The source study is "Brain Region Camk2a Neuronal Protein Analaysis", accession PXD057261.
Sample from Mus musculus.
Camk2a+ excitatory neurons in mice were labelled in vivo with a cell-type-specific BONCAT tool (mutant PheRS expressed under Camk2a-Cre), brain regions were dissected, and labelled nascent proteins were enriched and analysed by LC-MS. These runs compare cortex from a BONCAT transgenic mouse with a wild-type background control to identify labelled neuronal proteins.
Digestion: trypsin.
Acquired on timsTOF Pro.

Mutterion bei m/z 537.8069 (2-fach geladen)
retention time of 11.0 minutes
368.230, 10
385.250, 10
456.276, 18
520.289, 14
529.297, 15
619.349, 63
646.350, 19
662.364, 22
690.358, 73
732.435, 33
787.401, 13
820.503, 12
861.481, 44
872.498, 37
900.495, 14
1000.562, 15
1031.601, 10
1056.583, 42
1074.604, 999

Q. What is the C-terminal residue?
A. Arginine, written R.

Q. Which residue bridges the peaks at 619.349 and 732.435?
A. The observed gap, 113.086, agrees with the residue mass of leucine or isoleucine (L/I), 113.084.

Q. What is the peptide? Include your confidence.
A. GREIYAPIR, 99%

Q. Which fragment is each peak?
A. [(1074.604, "p+"), (690.358, "b6+"), (619.349, "y5+"), (861.481, "y7+"), (872.498, "a8+"), (732.435, "y6+"), (529.297, "p-NH3++"), (1000.562, "y8-NH3+"), (900.495, "b8+"), (787.401, "b7+"), (368.230, "y3-NH3+"), (385.250, "y3+")]

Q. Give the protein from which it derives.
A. Inactive hydroxysteroid dehydrogenase-like protein 1 (Hsdl1, Q8BTX9), residues 129 to 137.

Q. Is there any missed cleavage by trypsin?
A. 1, namely after R2.